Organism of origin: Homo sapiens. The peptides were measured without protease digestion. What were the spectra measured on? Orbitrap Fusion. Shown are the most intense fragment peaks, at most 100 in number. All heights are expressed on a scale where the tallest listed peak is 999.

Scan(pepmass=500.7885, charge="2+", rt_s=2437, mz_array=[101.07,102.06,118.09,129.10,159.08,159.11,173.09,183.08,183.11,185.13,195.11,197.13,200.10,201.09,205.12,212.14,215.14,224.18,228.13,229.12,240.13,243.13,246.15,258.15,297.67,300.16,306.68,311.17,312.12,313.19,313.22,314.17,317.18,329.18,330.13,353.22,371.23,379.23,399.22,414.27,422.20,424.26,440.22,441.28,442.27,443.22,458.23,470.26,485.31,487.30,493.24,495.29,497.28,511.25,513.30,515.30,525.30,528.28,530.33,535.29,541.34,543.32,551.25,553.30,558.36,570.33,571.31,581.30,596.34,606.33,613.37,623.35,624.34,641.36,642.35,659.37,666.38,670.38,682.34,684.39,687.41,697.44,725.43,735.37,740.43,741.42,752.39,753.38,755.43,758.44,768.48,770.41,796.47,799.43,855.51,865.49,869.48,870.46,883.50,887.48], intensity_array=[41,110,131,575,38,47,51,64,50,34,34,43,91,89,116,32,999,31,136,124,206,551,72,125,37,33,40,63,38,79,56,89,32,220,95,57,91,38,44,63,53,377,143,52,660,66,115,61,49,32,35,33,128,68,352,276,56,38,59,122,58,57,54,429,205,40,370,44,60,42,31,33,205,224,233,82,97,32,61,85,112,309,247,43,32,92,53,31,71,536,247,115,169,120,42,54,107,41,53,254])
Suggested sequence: IEAEKIAQV 99%
PTMs: none
Error: +2.4 ppm
Source protein: Erlin-1 (ERLIN1, O75477)
Fragment assignments:
imm E 102.06
y1 118.09
a2 215.14
y2-H2O 228.13
y2-NH3 229.12
b2 243.13
y2 246.15
y3-NH3 300.16
internal-AEK-H2O 311.17
internal-EAE-H2O 312.12
internal-IAQ 313.19
internal-KIA 313.22
b3 314.17
y3 317.18
internal-AEK 329.18
internal-EAE 330.13
internal-EKI-H2O 353.22
internal-EKI 371.23
internal-KIAQ 441.28
internal-AEKI 442.27
b4 443.22
internal-EAEK 458.23
y5-NH3 541.34
a5 543.32
b5-H2O 553.30
y5 558.36
b5 571.31
b6-H2O 666.38
y6-NH3 670.38
b6 684.39
y6 687.41
y7-H2O 740.43
y7-NH3 741.42
b7 755.43
y7 758.44
y8-H2O 869.48
y8-NH3 870.46
y8 887.48